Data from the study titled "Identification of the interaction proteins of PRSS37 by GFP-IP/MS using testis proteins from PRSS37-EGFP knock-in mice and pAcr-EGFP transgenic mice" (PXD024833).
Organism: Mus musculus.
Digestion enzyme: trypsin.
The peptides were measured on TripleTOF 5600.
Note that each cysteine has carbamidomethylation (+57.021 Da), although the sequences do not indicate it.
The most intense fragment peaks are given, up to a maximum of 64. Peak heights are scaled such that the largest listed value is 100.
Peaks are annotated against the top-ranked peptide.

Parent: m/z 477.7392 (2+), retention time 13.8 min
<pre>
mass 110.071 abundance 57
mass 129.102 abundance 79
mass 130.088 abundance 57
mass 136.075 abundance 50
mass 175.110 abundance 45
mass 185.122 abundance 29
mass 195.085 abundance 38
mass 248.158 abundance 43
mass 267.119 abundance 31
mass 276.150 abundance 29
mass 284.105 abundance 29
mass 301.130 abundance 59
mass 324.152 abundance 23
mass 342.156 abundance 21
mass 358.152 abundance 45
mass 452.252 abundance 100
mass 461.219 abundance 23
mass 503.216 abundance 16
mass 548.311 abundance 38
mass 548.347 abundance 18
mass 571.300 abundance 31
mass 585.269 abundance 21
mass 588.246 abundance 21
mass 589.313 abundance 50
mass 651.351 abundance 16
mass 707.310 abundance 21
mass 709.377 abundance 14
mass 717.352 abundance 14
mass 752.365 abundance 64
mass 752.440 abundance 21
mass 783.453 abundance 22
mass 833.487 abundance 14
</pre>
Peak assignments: 110.071 -> imm(H), 129.102 -> y1-H2O, 130.088 -> y1-NH3, 136.075 -> imm(Y), 175.110 -> a2, 195.085 -> internal HG, 248.158 -> y2, 452.252 -> y4, 503.216 -> b4, 571.300 -> y5-H2O, 589.313 -> y5, 707.310 -> b6, 752.365 -> y6
Peptide call: TTYHGFTK
Est. probability: 0.98
PTMs: none; Elemental formula: C44H63N11O13; Theoretical neutral mass: 953.4607 Da; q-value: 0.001; Source protein: Beta-galactosidase-1-like protein 2 (Glb1l2, Q3UPY5); Taxon: Mus musculus; Observed mass: 953.464 Da